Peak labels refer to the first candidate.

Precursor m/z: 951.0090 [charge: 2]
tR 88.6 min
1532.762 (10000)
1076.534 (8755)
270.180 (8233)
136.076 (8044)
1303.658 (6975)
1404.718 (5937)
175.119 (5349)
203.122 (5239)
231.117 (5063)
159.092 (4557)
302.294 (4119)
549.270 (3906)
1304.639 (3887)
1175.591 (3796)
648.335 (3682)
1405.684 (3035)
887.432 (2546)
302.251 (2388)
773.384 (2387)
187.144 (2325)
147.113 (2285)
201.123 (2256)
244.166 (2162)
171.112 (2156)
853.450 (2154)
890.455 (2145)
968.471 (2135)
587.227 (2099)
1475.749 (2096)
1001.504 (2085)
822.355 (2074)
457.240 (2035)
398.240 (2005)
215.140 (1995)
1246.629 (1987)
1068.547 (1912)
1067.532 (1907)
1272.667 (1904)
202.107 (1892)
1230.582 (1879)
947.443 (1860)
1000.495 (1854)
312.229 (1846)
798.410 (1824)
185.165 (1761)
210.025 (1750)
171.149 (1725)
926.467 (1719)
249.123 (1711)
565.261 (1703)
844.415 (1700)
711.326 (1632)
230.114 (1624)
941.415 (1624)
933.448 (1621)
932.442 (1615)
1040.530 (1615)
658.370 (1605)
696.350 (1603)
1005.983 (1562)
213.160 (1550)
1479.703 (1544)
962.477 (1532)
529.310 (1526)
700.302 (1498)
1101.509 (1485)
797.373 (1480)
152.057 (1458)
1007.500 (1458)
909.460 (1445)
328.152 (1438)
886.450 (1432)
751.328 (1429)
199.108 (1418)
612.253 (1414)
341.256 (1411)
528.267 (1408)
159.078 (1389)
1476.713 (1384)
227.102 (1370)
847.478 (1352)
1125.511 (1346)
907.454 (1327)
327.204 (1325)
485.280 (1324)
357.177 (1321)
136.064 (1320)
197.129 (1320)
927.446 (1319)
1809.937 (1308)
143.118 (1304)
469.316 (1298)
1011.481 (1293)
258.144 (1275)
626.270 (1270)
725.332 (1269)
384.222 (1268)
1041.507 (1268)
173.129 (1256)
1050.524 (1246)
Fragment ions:
147.113 → y1
549.270 → y5
648.335 → y6
890.455 → y8
1076.534 → y10
1175.591 → y11
1246.629 → y12
1303.658 → y13
1404.718 → y14
1475.749 → y15
1532.762 → y16
270.180 → b3
258.144 → y2-18
1001.504 → y9-18
230.114 → int. GAT
327.204 → int. GIVG
357.177 → int. AVGE
Proposed peptide: VGIVGATGAVGEEIVGCLEK [0.99]
PTMs: none
Error: +3.1 ppm
Explained intensity: 29%
Bonds covered: 12 of 19
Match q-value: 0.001
Source protein: aspartate-semialdehyde dehydrogenase (Esi_0002_0158, D7FQ51)
Location: 9-28
Neutral mass: 1900.003 Da

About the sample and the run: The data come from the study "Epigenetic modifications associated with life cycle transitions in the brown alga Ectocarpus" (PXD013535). Sampled organism(s): Ectocarpus siliculosus. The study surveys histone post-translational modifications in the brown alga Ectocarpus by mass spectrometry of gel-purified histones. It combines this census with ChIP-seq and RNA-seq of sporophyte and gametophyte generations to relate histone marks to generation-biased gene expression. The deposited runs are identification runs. The sample: strain: Ec32; material: histones from isolated nuclei; extract: acid-extracted histones, SDS-PAGE gel band, protease digest. enzyme=trypsin. Mass spectrometer: Q Exactive HF-X. Fragmentation method: HCD.